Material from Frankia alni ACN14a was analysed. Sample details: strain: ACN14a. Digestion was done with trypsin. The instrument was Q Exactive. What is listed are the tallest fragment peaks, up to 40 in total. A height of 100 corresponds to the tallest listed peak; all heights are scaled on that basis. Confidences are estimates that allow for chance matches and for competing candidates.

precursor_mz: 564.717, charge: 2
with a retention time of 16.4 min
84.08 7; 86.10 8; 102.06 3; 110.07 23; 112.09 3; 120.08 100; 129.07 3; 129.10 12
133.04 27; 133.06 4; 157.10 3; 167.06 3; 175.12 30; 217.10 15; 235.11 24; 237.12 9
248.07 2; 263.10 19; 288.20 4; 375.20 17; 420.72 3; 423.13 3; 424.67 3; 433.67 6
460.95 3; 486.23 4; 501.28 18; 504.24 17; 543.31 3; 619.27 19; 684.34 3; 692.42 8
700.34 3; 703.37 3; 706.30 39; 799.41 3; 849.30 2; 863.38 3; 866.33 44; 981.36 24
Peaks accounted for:
| m/z | ion |
|---|---|
| 175.12 | y1 |
| 375.20 | y3 |
| 504.24 | y4 |
| 619.27 | y5 |
| 706.30 | y6 |
| 866.33 | y7 |
| 433.67 | y7^2 |
| 981.36 | y8 |
| 263.10 | b2 |
| 423.13 | b3 |
| 486.23 | y4-H2O |
| 849.30 | y7-NH3 |
| 424.67 | y7-H2O^2 |
| 235.11 | a2 |
| 248.07 | int. C[Carbamidomethyl]S |
| 102.06 | imm E |
| 112.09 | imm R-NH3 |
| 120.08 | imm F |
| 133.04 | imm C(cam) |
Call: FDC[Carbamidomethyl]SDEAER (confidence 99%)
Modifications: carbamidomethylation on C3
Cleavages seen: 7 of 8
Protein match: L-threonylcarbamoyladenylate synthase (FRAAL5943, Q0RDA2)
Protein positions: 4-12
Taxon: Frankia alni
Order not shown by the fragments: A7-E8